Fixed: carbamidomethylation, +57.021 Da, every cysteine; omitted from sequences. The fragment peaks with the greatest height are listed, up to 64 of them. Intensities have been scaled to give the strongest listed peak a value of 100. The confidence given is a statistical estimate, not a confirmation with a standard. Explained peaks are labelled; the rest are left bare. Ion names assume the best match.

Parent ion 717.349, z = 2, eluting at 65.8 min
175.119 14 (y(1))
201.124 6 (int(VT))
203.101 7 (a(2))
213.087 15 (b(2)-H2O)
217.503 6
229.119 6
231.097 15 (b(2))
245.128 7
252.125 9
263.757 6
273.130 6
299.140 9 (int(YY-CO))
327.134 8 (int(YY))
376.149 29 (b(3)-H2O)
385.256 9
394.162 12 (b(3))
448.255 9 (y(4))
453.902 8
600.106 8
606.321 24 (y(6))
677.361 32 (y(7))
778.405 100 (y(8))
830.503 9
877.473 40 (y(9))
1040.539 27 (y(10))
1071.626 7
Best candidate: ETYYVTAGTATTR (prob. 0.99)
Mods: none
Formula: C62H96N16O23
Cleavages seen: 8 of 12
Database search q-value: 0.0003
Protein: Calcineurin-like phosphoesterase domain-containing protein (aq_684, O66909)
Location: 190-202
Stretches of unproven order: E1-T2, G8-T9, A10-T12

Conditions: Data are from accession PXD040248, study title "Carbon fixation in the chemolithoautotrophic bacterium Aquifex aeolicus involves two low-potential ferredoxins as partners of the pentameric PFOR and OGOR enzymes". The sample was obtained from Aquifex aeolicus. Cells lysed, total soluble and membrane proteins solubilised in 5% SDS, trypsin digested on S-Trap micro columns; nano-LC C18 (EASY-spray) on Q Exactive Plus, top-10 data-dependent acquisition, Proteome Discoverer/Sequest search. Sample conditions: strain: VF5; material: cells; medium: SME mineral medium with thiosulfate under H2/CO2; time: late exponential phase; extract: total protein extract (5% SDS), S-Trap digestion. Enzymatic digestion was performed using trypsin. Ions fragmented via HCD.